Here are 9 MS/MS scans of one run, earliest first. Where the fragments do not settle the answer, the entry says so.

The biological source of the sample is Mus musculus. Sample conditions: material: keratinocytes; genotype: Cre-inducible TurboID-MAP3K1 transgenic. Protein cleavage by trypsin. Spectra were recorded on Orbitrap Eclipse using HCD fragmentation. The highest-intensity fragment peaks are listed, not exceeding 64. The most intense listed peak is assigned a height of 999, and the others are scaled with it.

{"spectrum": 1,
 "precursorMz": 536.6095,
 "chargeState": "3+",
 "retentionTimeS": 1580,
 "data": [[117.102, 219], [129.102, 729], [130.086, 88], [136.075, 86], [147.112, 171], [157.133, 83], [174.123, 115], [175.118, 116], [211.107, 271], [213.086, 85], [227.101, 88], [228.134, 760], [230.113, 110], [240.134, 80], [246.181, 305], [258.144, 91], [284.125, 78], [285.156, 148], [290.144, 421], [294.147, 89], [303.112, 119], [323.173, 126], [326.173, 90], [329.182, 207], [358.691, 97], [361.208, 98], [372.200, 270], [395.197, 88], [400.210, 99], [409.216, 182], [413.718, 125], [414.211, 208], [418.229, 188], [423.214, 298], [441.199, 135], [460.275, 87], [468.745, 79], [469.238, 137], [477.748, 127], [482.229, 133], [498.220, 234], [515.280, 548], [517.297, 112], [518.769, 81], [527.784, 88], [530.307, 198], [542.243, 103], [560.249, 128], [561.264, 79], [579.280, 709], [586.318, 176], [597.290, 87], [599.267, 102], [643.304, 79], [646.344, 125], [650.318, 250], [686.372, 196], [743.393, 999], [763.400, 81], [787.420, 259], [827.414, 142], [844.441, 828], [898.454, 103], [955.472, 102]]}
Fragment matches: y1-H2O = 129.102, y5 = 579.280, b9++ = 515.280, y5++ = 290.144, b7++ = 423.214, y6 = 650.318, b7-H2O++ = 414.211, y4-CH4SO = 418.229, y6-CH4SO = 586.318, y1 = 147.112, b7-H2O = 827.414, y4 = 482.229, b4 = 560.249, b2 = 303.112, b4-H2O = 542.243, y5-CH4SO++ = 258.144, y2 = 294.147, y1-NH3 = 130.086, y3 = 395.197, y7 = 763.400, y5-H2O = 561.264
Peptide: (carb)-MQKEITALAPSTM(ox)K [very likely]
Error: +0.5 ppm; Bonds covered: 9 of 13; Neutral mass: 1606.807 Da

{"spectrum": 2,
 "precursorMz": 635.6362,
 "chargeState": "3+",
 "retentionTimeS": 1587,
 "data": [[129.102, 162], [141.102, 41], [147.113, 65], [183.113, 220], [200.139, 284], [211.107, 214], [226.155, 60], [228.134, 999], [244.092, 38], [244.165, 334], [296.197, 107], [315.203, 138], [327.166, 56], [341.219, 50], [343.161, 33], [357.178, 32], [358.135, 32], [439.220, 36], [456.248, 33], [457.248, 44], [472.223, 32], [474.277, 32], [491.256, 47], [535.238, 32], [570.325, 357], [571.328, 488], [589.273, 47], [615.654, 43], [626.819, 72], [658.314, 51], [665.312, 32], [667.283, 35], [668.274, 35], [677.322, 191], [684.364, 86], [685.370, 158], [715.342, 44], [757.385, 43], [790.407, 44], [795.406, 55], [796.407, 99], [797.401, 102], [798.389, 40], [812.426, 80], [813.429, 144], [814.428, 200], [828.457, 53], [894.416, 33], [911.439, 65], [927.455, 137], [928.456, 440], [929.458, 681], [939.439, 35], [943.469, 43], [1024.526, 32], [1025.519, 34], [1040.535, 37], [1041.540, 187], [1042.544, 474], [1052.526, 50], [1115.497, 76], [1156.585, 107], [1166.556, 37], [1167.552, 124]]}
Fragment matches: y6 = 677.322, b10 = 1115.497, b6 = 658.314, y4 = 491.256, y7 = 790.407, b7 = 757.385, b9++ = 472.223
Peptide: LRSEDGVEGD(cam)LGETQSR [long shot]; alternatively LRSEDGVE(cam)GDLGETQSR [long shot]; alternatively LRSE(cam)DGVEGDLGETQSR [long shot]
Localization is not certain.
Neutral mass: 1903.887 Da

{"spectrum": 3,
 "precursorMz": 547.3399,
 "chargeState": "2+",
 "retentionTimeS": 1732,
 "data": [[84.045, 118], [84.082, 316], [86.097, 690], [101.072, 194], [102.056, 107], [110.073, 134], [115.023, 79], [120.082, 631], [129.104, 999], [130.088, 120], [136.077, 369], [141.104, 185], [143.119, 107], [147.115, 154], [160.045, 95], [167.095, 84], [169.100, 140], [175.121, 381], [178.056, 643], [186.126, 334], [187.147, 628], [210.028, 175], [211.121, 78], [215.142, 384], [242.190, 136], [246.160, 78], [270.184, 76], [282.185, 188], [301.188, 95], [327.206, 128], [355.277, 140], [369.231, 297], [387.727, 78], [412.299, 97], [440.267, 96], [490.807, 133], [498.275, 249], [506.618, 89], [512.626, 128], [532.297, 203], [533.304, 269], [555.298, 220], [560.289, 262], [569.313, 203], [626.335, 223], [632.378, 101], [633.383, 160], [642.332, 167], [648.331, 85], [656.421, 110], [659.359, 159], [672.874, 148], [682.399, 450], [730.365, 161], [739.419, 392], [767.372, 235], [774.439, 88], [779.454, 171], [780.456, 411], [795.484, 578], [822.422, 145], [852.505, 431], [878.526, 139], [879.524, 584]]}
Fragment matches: immonium L/I = 86.097, y7 = 852.505, y6 = 739.419, y1 = 175.121, immonium K-NH3 = 84.082, y5 = 626.335, y4 = 555.298, b3 = 355.277, b2 = 242.190, y8++ = 490.807
Peptide: IKIIAPPE(cam)R [toss-up]; alternatively IK(cam)IIAPPER [long shot]
Localization is not certain.
Neutral mass: 1092.665 Da

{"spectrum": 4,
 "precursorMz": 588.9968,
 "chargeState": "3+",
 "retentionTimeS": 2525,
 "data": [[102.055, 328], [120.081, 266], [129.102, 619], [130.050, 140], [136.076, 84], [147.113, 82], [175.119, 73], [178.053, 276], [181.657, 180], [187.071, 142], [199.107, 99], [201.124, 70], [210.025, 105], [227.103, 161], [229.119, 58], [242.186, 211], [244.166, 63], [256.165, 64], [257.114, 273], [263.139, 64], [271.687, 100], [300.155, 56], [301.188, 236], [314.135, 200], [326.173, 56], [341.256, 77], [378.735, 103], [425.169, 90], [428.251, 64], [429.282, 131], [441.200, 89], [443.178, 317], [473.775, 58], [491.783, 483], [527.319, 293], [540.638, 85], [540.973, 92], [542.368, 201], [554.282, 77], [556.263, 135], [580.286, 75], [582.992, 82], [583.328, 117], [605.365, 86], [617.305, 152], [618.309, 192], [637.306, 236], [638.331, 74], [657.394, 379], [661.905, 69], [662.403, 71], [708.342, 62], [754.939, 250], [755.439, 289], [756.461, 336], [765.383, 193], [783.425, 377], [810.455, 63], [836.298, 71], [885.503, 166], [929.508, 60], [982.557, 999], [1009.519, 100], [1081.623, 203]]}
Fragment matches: y9 = 982.557, y1-H2O = 129.102, y9++ = 491.783, y6 = 657.394, b7 = 783.425, y7 = 756.461, immonium E = 102.055, b4 = 443.178, y14++ 13C = 755.439, b2 = 257.114, y14++ = 754.939, y3 = 301.188, internal IK = 242.186, y10 = 1081.623, y5 = 542.368, b3 = 314.135, y8 = 885.503, internal PE = 227.103, internal EG = 187.071, b5 = 556.263, y4 = 429.282, precursor-H2O+++ 13C = 583.328, y7++ = 378.735, y5++ = 271.687, b9 = 1009.519, internal PE-CO = 199.107, b4-H2O = 425.169, internal PEVD = 441.200, y11++ = 605.365, precursor-H2O+++ = 582.992, y1 = 147.113, internal PEVDI = 554.282, internal IKV = 341.256, y12++ 13C = 662.403, y12++ = 661.905, internal GEIK = 428.251, y2 = 244.166, y15-H2O++ = 810.455, a2 = 229.119, internal VPE = 326.173, internal GEI = 300.155
Peptide: (fo)-VEGEIKVPEVDIKGPK [very likely]
Error: +0.9 ppm; Bonds covered: 14 of 15; Protein match: AHNAK nucleoprotein (Ahnak, E9Q616); Species: Mus musculus; Neutral mass: 1763.969 Da

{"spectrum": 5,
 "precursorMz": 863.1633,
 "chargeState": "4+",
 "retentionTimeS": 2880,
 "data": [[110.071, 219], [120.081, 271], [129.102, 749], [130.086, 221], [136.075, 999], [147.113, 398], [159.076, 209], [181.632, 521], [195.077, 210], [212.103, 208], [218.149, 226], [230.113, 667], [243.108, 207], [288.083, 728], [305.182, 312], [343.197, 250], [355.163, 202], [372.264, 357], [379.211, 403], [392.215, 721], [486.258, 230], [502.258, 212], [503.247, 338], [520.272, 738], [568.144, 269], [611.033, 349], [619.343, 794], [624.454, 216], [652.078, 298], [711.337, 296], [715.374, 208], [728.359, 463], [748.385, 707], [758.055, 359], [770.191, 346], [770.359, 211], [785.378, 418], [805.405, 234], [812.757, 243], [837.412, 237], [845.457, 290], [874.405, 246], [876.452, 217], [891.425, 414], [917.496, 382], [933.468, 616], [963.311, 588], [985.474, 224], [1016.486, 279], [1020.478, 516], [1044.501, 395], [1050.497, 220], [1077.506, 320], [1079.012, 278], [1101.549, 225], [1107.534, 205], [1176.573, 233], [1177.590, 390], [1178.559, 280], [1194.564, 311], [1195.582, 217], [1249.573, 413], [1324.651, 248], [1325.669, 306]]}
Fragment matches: immonium Y = 136.075, y6 = 619.343, y1-H2O = 129.102, y5 = 520.272, y4 = 392.215, y7 = 748.385, internal TQ = 230.113, y9 = 933.468, b6 = 728.359, b7 = 891.425, b10 = 1249.573, y1 = 147.113, y19++ = 1044.501, y5-NH3 = 503.247, y3 = 305.182, y12 = 1194.564, b6-NH3 = 711.337, b17++ = 1079.012, internal TQI = 343.197, b7-NH3 = 874.405, b4 = 486.258, y2 = 218.149, y1-NH3 = 130.086, immonium H = 110.071, y8 = 876.452, y5-H2O = 502.258, internal SA = 159.076, internal TQ-H2O = 212.103, internal NQ = 243.108, y11 = 1107.534
Peptide: KDIENQYETQITQIEH(cam)EVSSSGQEVQSSAK [long shot]; alternatively KDIENQYETQITQIE(cam)HEVSSSGQEVQSSAK [long shot]; alternatively KDIENQYETQITQIEHE(cam)VSSSGQEVQSSAK [long shot]
Localization is not certain.
Neutral mass: 3448.624 Da

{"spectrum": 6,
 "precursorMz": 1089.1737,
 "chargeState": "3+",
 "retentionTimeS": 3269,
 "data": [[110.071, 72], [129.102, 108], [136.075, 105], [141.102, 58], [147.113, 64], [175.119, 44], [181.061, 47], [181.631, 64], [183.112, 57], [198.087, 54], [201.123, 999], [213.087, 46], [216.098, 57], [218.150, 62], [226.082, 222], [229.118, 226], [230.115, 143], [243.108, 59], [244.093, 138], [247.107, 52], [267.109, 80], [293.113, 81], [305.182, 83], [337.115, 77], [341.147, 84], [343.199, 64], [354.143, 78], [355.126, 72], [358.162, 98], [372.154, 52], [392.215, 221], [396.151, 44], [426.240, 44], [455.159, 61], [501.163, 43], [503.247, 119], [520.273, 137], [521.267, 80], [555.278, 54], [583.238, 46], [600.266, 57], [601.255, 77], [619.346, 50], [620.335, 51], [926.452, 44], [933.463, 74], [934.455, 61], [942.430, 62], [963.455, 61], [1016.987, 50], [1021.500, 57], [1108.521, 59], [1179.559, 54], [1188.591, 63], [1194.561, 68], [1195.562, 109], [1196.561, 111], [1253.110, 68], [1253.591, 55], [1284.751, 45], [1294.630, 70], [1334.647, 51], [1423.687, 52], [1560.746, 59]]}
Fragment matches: a2 = 201.123, b2 = 229.118, internal EN-H2O = 226.082, y4 = 392.215, internal TQ = 230.115, internal EN = 244.093, y5 = 520.273, y5-NH3 = 503.247, y12 13C = 1196.561, y12 = 1195.562, y1-H2O = 129.102, immonium Y = 136.075, b3 = 358.162, y3 = 305.182, internal YE = 293.113, internal EH = 267.109, internal ENQ-H2O = 354.143, immonium H = 110.071, y13 = 1294.630, y1 = 147.113, internal TQI = 343.199, y2 = 218.150, y9 = 934.455, internal NQ = 243.108, y11 = 1108.521, y10 = 1021.500, internal QS = 216.098, b5 = 600.266, internal QS-H2O = 198.087, internal ENQ = 372.154, y6 = 619.346, b5-NH3 = 583.238, internal EHE = 396.151
Peptide: DIENQYETQITQIEHEVSSSGQ(deam)EVQSSAK [likely]
Neutral mass: 3264.499 Da

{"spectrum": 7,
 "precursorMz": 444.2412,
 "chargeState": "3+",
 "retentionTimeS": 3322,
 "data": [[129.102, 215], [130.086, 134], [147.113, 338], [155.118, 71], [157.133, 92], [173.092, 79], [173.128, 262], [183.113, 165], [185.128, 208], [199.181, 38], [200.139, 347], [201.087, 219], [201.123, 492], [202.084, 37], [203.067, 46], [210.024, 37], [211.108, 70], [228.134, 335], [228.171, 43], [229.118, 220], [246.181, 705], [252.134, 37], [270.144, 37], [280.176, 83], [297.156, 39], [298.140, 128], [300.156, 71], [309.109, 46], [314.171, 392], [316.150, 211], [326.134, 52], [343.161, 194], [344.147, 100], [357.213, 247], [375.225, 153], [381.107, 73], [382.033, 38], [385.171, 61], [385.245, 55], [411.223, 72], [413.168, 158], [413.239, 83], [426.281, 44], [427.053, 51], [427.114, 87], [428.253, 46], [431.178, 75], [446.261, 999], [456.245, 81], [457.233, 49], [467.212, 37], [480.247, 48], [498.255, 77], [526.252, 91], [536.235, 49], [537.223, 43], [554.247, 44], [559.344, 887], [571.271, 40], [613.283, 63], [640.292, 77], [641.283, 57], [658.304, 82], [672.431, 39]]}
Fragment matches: y4 = 446.261, y5 = 559.344, y2 = 246.181, b2 = 201.123, internal IAE = 314.171, y1 = 147.113, a2 = 173.128, y3-H2O = 357.213, internal LD = 229.118, internal AE = 201.087, y1-H2O = 129.102, b3 = 316.150, internal IA = 185.128, b2-H2O = 183.113, y3 = 375.225, y1-NH3 = 130.086, b3-H2O = 298.140, internal DLD = 344.147, internal IA-CO = 157.133, b5-H2O = 526.252, internal S(fo)IIA = 413.239, y5++ = 280.176, internal AE-CO = 173.092, b4-H2O = 411.223, internal AEV = 300.156, b6-H2O = 641.283, internal LDLD = 457.233, y4-H2O = 428.253, y2-H2O = 228.171, y6 = 672.431
Peptide: SLDLDS(fo)IIAEVK [toss-up]; alternatively S(fo)LDLDSIIAEVK [long shot]; alternatively (fo)-SLDLDSIIAEVK [long shot]
Localization is not certain.
Neutral mass: 1329.702 Da

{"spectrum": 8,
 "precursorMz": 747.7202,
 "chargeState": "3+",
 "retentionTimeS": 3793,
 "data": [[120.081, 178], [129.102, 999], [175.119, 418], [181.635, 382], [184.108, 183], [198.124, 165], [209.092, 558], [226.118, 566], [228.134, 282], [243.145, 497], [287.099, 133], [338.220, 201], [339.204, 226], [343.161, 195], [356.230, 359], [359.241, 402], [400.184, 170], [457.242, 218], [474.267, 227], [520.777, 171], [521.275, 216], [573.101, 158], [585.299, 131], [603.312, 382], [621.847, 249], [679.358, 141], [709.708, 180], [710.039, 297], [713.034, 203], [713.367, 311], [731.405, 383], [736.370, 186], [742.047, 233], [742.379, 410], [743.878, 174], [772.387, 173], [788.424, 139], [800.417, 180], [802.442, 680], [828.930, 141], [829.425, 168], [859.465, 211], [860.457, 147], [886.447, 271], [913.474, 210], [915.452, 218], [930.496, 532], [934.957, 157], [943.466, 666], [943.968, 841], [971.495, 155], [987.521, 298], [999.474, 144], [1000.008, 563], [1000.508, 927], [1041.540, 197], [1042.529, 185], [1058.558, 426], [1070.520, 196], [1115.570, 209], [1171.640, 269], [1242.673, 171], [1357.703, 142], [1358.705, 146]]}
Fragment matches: y17++ 13C = 1000.508, y16++ 13C = 943.968, y7 = 802.442, y16++ = 943.466, b2-NH3 = 226.118, y17++ = 1000.008, y8 = 930.496, b2 = 243.145, y9 = 1058.558, y1 = 175.119, precursor-NH3+++ 13C = 742.379, y3 = 359.241, y6 = 731.405, y5 = 603.312, b3 = 356.230, y18+++ 13C = 710.039, internal LN = 228.134, y15++ = 886.447, y10 = 1171.640, y11++ = 621.847, precursor-NH3+++ = 742.047, y4 = 474.267, b3-NH3 = 339.204, y4-NH3 = 457.242, y9-NH3++ = 521.275, y8-NH3 = 913.474, b3-H2O = 338.220, y9-NH3 = 1041.540, b9 = 1070.520, internal LND = 343.161, y18+++ = 709.708, y13++ = 772.387, y11 = 1242.673, y9-H2O++ = 520.777, y14++ 13C = 829.425, y16-NH3++ = 934.957, y12 13C = 1358.705, b8 = 999.474, y12 = 1357.703, y14++ = 828.930, y12++ = 679.358, b5 = 585.299
Peptide: NKLNDLE(cam)DALQQAKEDLAR [likely]; alternatively NKLND(cam)LEDALQQAKEDLAR [long shot]
Localization is not certain.
Neutral mass: 2240.139 Da

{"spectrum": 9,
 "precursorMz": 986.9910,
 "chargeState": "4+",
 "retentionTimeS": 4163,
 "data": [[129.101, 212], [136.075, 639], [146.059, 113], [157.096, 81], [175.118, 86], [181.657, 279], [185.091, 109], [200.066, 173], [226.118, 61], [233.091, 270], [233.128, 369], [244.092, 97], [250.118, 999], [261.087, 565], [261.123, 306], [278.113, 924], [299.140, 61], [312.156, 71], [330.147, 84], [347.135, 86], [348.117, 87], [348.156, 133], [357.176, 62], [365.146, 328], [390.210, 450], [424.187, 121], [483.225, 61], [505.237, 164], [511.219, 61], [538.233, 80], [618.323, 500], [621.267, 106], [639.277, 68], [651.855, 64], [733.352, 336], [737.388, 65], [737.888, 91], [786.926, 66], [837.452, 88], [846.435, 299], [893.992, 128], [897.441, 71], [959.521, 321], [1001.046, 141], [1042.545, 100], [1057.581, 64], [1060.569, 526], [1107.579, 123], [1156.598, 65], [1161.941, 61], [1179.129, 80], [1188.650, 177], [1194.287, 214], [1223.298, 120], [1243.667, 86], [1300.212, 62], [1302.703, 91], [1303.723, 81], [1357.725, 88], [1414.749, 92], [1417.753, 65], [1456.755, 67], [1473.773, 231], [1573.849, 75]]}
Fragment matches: a2 = 250.118, b2 = 278.113, immonium Y = 136.075, b2-NH3 = 261.087, y9 = 1060.569, y5 = 618.323, y3 = 390.210, internal PY-CO = 233.128, y6 = 733.352, b3 = 365.146, y8 = 959.521, internal PY = 261.123, y7 = 846.435, y13 = 1473.773, y31+++ = 1194.287, internal VG-CO = 129.101, y10 = 1188.650, y4 = 505.237, y18++ = 1001.046, internal YSP = 348.156, y16++ = 893.992, y29+++ = 1107.579, internal PYY = 424.187, y32+++ = 1223.298, internal SP = 185.091, y9-H2O = 1042.545, internal DQ = 244.092, y25++ = 1414.749, y13++ 13C = 737.888, y11 = 1302.703, y15++ = 837.452, b3-NH3 = 348.117, b3-H2O = 347.135, y1 = 175.118, internal YSP-H2O = 330.147, internal VG = 157.096, y21++ = 1179.129, y13-NH3 = 1456.755, y14++ = 786.926, y13++ = 737.388, y11++ = 651.855, y19++ = 1057.581, internal DQI = 357.176, y30+++ = 1161.941, internal YSPY = 511.219
Peptide: NYSPYYN(deam)TIDDLKDQIVDLTVGNNKTLLDIDNTR [toss-up]; alternatively NYSPYYNTIDDLKDQ(deam)IVDLTVGNNKTLLDIDNTR [long shot]
Localization is not certain.
Protein match: Keratin, type I cytoskeletal 9 (KRT9, P35527); Species: Homo sapiens; Neutral mass: 3943.935 Da